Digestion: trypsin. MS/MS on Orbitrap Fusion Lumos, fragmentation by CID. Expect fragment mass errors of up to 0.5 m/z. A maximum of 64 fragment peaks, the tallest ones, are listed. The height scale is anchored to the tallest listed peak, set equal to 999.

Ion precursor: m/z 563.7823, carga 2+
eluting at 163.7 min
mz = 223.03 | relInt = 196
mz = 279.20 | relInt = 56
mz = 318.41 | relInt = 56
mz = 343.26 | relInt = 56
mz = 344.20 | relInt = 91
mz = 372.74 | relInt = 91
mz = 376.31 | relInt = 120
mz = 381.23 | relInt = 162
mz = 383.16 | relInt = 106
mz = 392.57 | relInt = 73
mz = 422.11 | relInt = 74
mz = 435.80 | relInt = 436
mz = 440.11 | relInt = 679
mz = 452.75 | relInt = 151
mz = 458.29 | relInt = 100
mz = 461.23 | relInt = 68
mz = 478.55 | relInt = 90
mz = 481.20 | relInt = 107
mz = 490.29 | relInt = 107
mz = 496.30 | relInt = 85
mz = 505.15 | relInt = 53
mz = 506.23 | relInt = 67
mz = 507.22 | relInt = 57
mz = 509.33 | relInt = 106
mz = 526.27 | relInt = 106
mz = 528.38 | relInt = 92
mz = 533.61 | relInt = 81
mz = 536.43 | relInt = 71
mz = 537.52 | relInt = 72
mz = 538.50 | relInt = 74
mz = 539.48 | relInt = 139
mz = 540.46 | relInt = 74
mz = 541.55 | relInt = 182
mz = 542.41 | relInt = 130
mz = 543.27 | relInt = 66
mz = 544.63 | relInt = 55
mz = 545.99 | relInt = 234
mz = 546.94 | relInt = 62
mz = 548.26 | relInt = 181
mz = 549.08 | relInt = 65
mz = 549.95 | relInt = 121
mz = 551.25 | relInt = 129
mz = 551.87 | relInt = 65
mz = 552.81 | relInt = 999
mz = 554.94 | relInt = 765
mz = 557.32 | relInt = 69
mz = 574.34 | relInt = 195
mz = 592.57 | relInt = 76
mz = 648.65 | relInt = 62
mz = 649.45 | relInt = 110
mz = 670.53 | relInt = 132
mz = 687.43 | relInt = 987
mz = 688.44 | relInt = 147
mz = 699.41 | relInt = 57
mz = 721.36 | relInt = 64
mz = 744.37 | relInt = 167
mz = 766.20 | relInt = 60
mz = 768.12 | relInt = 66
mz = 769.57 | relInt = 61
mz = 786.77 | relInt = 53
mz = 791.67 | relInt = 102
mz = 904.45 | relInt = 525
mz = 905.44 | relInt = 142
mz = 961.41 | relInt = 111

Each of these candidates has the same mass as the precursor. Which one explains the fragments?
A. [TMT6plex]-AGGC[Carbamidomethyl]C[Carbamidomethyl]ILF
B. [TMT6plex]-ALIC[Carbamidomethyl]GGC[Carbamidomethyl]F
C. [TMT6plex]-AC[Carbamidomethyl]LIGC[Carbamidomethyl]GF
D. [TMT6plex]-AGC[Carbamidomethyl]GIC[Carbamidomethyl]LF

C, which is [TMT6plex]-AC[Carbamidomethyl]LIGC[Carbamidomethyl]GF.

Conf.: confident, 99%
Peaks accounted for: 223.03 (y2); 383.16 (y3); 422.11 (y4-18); 440.11 (y4); 461.23 (b2); 554.94 (parent-18^2); 574.34 (b3); 687.43 (b4); 688.44 (b4 iso1); 744.37 (b5); 904.45 (b6); 905.44 (b6 iso1); 961.41 (b7)